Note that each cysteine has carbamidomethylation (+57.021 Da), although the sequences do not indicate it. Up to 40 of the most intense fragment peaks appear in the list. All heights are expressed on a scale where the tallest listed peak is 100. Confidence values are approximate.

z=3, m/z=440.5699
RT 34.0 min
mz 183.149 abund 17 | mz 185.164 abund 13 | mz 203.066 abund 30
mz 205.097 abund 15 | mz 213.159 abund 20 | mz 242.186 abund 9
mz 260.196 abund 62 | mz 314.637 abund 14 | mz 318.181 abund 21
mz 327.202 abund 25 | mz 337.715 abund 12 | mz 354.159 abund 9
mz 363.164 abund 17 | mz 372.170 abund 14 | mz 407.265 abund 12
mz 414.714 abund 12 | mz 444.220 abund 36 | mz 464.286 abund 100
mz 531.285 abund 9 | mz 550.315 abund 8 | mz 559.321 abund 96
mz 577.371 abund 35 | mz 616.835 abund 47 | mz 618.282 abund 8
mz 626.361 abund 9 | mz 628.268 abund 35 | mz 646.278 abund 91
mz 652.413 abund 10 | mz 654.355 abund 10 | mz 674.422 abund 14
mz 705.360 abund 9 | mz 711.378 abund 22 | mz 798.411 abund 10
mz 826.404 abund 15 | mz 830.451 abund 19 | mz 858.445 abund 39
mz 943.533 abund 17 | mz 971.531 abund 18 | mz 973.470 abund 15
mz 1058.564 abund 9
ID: SDTREGPIGFIK
Confidence in the match: very strong
Alternatives: none in contention
PTMs: none; Calculated mass: 1318.6881 Da; Bond coverage: 7 of 11; Protein match: Fatty acid desaturase domain-containing protein (CTHT_0000240, G0RXS7); Taxon: Chaetomium thermophilum; Stretches of unproven order: T3-G6, I11-K12
Peak identities:
y4: 464.286
y10²⁺: 559.321
b6: 646.278
y2: 260.196
y11²⁺: 616.835
TREG internal: 444.220
y5: 577.371
b6-H2O: 628.268
b2: 203.066
IGF internal: 318.181
b7-H2O²⁺: 363.164
GF internal: 205.097
b7²⁺: 372.170
b6-H2O²⁺: 314.637
y6: 674.422
y6²⁺: 337.715
y3: 407.265
y2-H2O: 242.186
a6: 618.282
y10-H2O²⁺: 550.315

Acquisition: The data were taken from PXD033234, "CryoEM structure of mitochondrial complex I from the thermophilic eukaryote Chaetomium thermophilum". Sample origin: Thermochaetoides thermophila. Digest: trypsin. Spectra were recorded on Orbitrap Fusion Lumos using HCD fragmentation.